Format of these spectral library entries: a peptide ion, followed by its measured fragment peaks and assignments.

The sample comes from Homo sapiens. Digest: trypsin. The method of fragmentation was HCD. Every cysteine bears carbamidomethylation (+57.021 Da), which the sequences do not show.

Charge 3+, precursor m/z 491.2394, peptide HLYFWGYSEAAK
102.055	2 = imm. E
104.053	4
110.072	35 = imm. H
119.049	4
120.081	24 = imm. F
129.102	15 = y1-H2O+
130.065	44
130.086	9 = y1-NH3+
132.081	10
136.076	65 = imm. Y
141.102	4
147.113	17 = y1+
156.102	5
159.092	100 = imm. W
169.076	5
170.060	9
171.091	3
175.089	2
178.134	4
183.113	4
187.087	20
189.087	4 = SE-CO internal
193.097	15 = GY-CO internal
200.139	3 = y2-H2O+
201.087	3 = EA internal
201.123	72 = y2-NH3+
203.085	4
217.082	11 = SE internal
218.150	14 = y2+
221.092	4 = GY internal
223.155	20 = a2+
229.118	10
251.103	3 = YS internal
251.150	38 = b2+
270.109	2 = SEA-H2O internal
277.155	3 = LY internal
288.119	14 = SEA internal
289.187	20 = y3+
290.113	2 = GYS-H2O internal
308.124	2 = GYS internal
310.176	12
314.172	3
315.655	4
332.127	10
359.156	4 = SEAA internal
360.189	8
396.203	36 = b3-H2O+
400.221	4 = y4-H2O+
414.214	26 = b3+
418.229	7 = y4+
423.260	3
445.215	3
448.201	2
505.262	35 = y5+
533.289	9 = a4+
552.305	3
561.285	18 = b4+
623.339	12
647.331	2
668.325	12 = y6+
675.327	5
725.347	31 = y7+
754.380	28
804.383	9 = b6+
Est. probability: 99%